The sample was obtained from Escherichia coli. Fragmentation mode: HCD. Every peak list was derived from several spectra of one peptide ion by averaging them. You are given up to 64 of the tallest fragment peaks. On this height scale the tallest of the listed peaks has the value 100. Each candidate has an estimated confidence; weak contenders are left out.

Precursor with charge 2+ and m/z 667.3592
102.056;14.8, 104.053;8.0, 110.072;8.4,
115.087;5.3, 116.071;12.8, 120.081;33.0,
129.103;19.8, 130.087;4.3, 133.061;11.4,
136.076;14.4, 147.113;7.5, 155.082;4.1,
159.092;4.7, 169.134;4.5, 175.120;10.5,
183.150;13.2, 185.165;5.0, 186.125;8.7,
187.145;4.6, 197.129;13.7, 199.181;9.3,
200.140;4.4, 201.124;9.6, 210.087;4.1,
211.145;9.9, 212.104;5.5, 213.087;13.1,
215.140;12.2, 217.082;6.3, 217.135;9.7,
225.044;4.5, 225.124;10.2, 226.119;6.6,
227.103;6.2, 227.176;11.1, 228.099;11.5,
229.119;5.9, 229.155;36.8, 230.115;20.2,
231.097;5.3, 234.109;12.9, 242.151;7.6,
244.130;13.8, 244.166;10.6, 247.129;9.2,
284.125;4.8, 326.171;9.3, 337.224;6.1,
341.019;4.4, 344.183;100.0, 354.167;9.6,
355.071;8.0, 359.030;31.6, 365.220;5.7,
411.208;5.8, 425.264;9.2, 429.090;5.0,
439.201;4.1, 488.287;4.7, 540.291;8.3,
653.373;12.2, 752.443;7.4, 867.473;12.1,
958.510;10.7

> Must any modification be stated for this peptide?
Yes. What should be reported: cyclisation to pyroglutamate on E1.

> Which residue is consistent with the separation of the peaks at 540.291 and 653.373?
gap=113.082; residue=leucine or isoleucine (L/I); residue mass=113.084

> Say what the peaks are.
102.06: imm. E, 110.07: imm. H, 175.12: y1, 197.13: a2, 225.12: b2, 326.17: a3, 354.17: b3, 425.26: y3, 540.29: y4, 653.37: y5, 752.44: y6, 867.47: y7

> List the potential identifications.
E(pyro)IELDVLDHLR, probability 99%